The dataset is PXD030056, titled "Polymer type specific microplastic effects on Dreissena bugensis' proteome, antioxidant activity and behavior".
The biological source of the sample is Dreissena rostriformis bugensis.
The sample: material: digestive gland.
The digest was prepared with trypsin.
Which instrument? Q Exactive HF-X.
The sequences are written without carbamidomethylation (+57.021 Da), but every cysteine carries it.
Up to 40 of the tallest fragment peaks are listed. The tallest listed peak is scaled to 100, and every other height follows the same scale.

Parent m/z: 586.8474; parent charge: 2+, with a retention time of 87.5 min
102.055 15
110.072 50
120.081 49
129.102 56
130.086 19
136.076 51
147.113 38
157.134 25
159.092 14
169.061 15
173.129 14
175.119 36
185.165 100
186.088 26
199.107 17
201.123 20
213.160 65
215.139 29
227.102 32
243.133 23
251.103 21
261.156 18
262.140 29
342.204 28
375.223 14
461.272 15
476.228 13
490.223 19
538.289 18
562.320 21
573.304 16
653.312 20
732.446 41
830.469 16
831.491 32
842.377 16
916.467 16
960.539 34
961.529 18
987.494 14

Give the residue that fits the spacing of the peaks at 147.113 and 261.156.
Here the gap is 114.043, a match for asparagine (N) with its residue mass of 114.043.

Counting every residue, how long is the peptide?
The peptide is 11 residues long.

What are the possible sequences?
- VLEVGLTSLNK	99%

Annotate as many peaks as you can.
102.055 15 immonium E
110.072 50 ?
120.081 49 ?
129.102 56 y1-H2O
130.086 19 y1-NH3
136.076 51 ?
147.113 38 y1
157.134 25 ?
159.092 14 ?
169.061 15 ?
173.129 14 ?
175.119 36 ?
185.165 100 a2
186.088 26 ?
199.107 17 ?
201.123 20 ?
213.160 65 b2
215.139 29 ?
227.102 32 ?
243.133 23 ?
251.103 21 ?
261.156 18 y2
262.140 29 ?
342.204 28 b3
375.223 14 ?
461.272 15 y4
476.228 13 ?
490.223 19 ?
538.289 18 ?
562.320 21 y5
573.304 16 ?
653.312 20 ?
732.446 41 ?
830.469 16 ?
831.491 32 y8
842.377 16 ?
916.467 16 ?
960.539 34 y9
961.529 18 ?
987.494 14 ?
Apparently also in the isolation window: FVHSENQHLVSPEALDYLDK [z=4] - 262.14 (y2), 375.22 (y3), 538.29 (y4), 653.31 (y5), 842.38 (b7)